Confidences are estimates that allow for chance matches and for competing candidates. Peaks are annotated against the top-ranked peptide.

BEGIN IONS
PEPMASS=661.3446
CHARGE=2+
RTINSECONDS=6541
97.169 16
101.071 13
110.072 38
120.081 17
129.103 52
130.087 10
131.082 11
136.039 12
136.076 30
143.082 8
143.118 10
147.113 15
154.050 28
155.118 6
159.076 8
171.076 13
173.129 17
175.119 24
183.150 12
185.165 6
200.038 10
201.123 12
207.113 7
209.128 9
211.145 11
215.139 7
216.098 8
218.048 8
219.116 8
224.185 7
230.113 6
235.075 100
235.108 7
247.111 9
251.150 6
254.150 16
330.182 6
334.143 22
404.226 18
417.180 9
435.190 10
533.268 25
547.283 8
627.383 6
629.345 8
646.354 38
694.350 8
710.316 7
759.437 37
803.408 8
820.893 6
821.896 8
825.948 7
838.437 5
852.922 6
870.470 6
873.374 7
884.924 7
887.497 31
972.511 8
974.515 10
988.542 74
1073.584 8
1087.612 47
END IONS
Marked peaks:
| m/z | ion |
|---|---|
| 175.119 | y1 +R |
| 404.226 | y3 +TQ |
| 533.268 | y4 +E |
| 646.354 | y5 +L |
| 759.437 | y6 +L |
| 887.497 | y7 +Q |
| 988.542 | y8 +T |
| 1087.612 | y9 +V |
| 235.075 | b2 +SM(ox) |
| 334.143 | b3 +V |
| 435.190 | b4 +T |
| 870.470 | y7-NH3 |
| 171.076 | b2-CH4SO |
| 417.180 | b4-H2O |
| 629.345 | precursor-CH4SO²⁺ |
| 173.129 | internal VT-CO |
| 201.123 | internal VT |
| 219.116 | internal M(ox)V-CO |
| 230.113 | internal TQ |
| 247.111 | internal M(ox)V |
| 101.071 | Imm-Q |
Possible identities:
1. SM(ox)VTQLLETQR: very strong, 99%
Modified residues: oxidation on M2; Molecular formula: C54H96N16O20S; Calculated monoisotopic mass: 1320.6708 Da; Matched intensity: 52%; Protein match: Epidermal growth factor receptor pathway substrate clone 15, isoform A (Eps-15, Q9W111); Position in protein: 583-593; Protein's organism: Drosophila melanogaster; Precursor neutral mass: 1320.675 Da

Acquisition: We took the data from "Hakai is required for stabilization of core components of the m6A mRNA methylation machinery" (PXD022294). The sample comes from Drosophila melanogaster. The sample: strain: S2R+; material: cells; genotype: control knockdown (lacZ dsRNA). Protease used: trypsin. The instrument in this experiment was Q Exactive Plus; ions were fragmented by HCD.